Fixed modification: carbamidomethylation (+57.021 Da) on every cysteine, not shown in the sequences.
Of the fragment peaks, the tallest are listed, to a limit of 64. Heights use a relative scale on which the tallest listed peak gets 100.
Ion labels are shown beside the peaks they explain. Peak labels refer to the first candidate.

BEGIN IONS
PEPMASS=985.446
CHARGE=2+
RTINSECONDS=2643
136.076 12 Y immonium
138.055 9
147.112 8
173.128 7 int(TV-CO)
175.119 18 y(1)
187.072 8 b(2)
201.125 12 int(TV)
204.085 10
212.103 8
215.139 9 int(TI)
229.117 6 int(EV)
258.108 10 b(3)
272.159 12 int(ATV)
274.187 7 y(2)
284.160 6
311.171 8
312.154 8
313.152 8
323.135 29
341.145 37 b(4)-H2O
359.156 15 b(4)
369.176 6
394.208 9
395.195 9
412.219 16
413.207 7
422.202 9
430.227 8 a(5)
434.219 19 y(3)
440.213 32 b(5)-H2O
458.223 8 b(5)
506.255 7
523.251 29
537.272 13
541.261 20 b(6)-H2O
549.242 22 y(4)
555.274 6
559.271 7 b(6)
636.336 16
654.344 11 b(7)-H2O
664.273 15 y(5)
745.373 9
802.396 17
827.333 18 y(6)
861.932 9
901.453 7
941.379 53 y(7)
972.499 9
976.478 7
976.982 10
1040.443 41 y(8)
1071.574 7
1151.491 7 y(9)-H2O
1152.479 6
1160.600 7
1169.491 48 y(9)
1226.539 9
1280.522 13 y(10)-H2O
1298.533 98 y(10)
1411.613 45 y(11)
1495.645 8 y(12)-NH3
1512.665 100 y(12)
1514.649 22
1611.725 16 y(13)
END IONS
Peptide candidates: {"EGATVTIEEVNYDDCVR": 0.99}
Formula: C81H128N22O33S | Bond coverage: 15 of 16 | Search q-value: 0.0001 | Order not shown by the fragments: E1-G2

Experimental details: The proteins had been digested by trypsin.